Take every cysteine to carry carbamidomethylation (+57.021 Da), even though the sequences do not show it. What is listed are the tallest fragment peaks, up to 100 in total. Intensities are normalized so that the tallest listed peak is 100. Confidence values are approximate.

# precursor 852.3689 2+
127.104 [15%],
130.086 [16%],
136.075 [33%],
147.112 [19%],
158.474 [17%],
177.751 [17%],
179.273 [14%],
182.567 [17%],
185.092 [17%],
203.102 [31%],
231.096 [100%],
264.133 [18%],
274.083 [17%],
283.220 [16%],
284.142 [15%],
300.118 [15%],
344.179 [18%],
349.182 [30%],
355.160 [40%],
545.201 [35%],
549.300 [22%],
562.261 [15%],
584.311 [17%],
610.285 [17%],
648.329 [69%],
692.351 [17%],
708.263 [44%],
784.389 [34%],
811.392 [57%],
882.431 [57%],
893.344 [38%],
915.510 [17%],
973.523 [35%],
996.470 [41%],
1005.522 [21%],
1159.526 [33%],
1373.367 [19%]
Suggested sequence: (pyro)-QTSMNYNAYGLESSR
P(correct): 99%
Formula: C71H106N20O27S
Theoretical neutral mass: 1702.7257 Da
Error: -1.4 ppm
Bond coverage: 7 of 14
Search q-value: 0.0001
Source protein: Keratin, type II cytoskeletal 8-like (LOC115583920, A0A671XHD7)
Neutral mass: 1702.723 Da
Labelled peaks: 136.08 is immonium Y | 185.09 is a2 | 300.12 is b3 | 349.18 is y3 | 545.20 is b5 | 648.33 is y6 | 708.26 is b6 | 811.39 is y7 | 882.43 is y8 | 893.34 is b8 | 996.47 is y9 | 1159.53 is y10

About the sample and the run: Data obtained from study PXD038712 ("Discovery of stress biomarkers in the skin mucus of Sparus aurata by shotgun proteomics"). The sample is from Sparus aurata. Recorded for this sample: material: skin mucus; treatment: hypoxia. The proteins had been digested by trypsin. The data come from Q Exactive.